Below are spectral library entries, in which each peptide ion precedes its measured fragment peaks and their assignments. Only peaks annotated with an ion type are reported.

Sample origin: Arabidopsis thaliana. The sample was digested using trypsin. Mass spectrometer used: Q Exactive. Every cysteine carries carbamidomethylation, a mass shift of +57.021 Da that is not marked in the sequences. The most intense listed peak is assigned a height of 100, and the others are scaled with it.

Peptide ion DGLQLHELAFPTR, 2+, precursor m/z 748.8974
414.195 17 b4
485.758 23 y8^2
520.289 16 y4
527.293 5 b5
542.309 9 y9^2
591.327 22 y5
597.320 18 y10-H2O^2
606.333 7 y10^2
636.348 7 a6
664.344 16 b6
691.389 17 y12^2
704.407 31 y6
739.884 17 precursor-H2O^2
793.387 16 b7
833.455 53 y7
906.466 10 b8
970.513 100 y8
977.513 14 b9
1083.594 58 y9
1124.567 6 b10
1211.651 24 y10
P(correct): 0.99

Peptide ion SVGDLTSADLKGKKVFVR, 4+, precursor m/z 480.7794
483.624 6 y13^3
520.325 8 y4
537.861 17 y9^2
578.666 7 y16^3
595.377 11 y10^2
630.892 24 y11^2
648.423 8 y5
674.416 79 y12^2
715.932 9 y13-H2O^2
724.936 100 y13^2
781.479 18 y14^2
833.541 32 y7
961.635 11 y8
P(correct): 0.99

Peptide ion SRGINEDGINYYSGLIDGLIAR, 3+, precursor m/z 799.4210
529.353 28 y5
610.291 18 b11^2
644.374 34 y6
757.458 41 y7
772.358 13 b7
829.384 28 b8
870.536 12 y8
927.563 52 y9
942.466 28 b9
1014.597 100 y10
1056.510 61 b10
1177.661 58 y11
1191.582 24 a11
1219.573 49 b11
1340.719 16 y12
1382.640 12 b12
1454.771 12 y13
1526.696 16 b14
P(correct): 0.90

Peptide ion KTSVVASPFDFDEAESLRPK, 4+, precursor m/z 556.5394
400.262 16 y3
416.248 29 b4
456.248 11 y8-H2O^2
515.320 25 b5
517.591 22 y13^3
568.350 7 b6-H2O
586.353 43 b6
600.388 56 y5
622.255 24 internal-PFDFD
653.822 63 y11^2
673.389 31 b7
727.353 66 y12^2
751.298 11 internal-PFDFDE
767.374 9 y13-NH3^2
775.877 100 y13^2
800.468 65 y7
912.489 20 y8-NH3
929.506 48 y8
1044.540 43 y9
1191.605 21 y10
1306.630 78 y11
1453.677 17 y12
P(correct): 0.99